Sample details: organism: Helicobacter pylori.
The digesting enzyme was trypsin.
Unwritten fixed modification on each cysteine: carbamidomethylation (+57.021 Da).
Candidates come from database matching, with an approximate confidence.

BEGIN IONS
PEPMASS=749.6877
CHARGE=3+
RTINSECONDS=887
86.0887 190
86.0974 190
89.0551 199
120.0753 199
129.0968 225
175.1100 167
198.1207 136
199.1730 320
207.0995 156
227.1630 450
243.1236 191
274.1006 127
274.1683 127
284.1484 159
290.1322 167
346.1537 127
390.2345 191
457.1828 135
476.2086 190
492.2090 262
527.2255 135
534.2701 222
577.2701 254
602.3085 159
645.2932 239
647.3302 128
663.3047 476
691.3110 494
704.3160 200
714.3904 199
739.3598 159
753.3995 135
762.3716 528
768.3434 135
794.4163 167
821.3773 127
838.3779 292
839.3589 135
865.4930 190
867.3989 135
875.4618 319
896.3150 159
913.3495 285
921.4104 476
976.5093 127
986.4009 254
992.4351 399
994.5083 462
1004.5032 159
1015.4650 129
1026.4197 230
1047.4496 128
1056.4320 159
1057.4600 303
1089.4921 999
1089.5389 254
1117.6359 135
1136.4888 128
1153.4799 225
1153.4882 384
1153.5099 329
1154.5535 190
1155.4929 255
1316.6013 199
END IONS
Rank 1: IIYLGSFAEVPAM(+15.99)FNTWDR as its M+1 isotope
Confidence in the match: 90%
Could also be: none found
Mods: oxidation on M13
Chemical formula: C105H152N24O29S
Explained intensity: 38%
Bond coverage: 11 of 18
Residues whose order the peaks leave open: I1-Y3, L4-F7, A12-M13, D18-R19
Ions assigned:
y2	290.1322
y3	476.2086
y4	577.2701
y5	691.3110
y5(2+)	346.1537
y6	838.3779
y8	1056.4320
y9	1153.5099
b3	390.2345
b7	794.4163
b8	865.4930
b9	994.5083
y6-NH3	821.3773
y7-CH4SO	921.4104
y8-CH4SO	992.4351
y9-CH4SO	1089.4921
y9-NH3	1136.4888
b9-H2O	976.5093
a2	199.1730
L/I immonium	86.0974